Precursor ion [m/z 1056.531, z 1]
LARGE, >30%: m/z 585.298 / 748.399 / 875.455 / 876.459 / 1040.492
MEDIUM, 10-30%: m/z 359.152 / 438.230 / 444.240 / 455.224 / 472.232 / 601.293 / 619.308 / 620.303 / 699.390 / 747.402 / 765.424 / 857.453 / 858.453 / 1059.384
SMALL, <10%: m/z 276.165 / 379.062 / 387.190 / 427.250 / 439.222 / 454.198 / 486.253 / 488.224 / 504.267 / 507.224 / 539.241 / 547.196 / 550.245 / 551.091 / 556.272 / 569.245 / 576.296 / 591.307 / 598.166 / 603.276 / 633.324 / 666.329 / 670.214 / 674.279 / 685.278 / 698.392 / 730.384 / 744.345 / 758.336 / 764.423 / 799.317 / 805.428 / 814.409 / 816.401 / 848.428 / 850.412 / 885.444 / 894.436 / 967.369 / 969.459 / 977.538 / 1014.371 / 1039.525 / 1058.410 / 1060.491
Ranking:
1. TAADIFKQY, 0.98
Molecular formula: C49H73N11O15
Monoisotopic mass: 1055.5288 Da
Bond coverage: 5 of 8
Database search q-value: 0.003
From protein: Cohesin subunit SA-2 (STAG2, Q8N3U4)
Species: Homo sapiens
Observed mass: 1055.524 Da
Order taken from the database: T1-D4
Fragment assignments: y3 438.230, y4 585.298, y5 698.392, b4 359.152, b5 472.232, b6 619.308, b7 747.402, b8 875.455, b6-H2O 601.293, b7-NH3 730.384, b8-H2O 857.453, b8-NH3 858.453, a5 444.240, a6 591.307, precursor-NH3 1039.525, b6 isotope 620.303

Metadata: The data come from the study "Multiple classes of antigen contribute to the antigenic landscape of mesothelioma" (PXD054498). Material from Homo sapiens was analysed. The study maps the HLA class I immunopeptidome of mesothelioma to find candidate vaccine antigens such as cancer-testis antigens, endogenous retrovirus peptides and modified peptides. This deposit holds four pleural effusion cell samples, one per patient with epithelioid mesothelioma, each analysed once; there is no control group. Recorded for this sample: material: pleural effusion cells; clinical group: epithelioid malignant pleural mesothelioma; extract: HLA class I peptides (W6/32 immunoprecipitation). Take into account that no protease digestion was applied to these peptides. Mass spectrometer: Bruker Daltonics timsTOF series.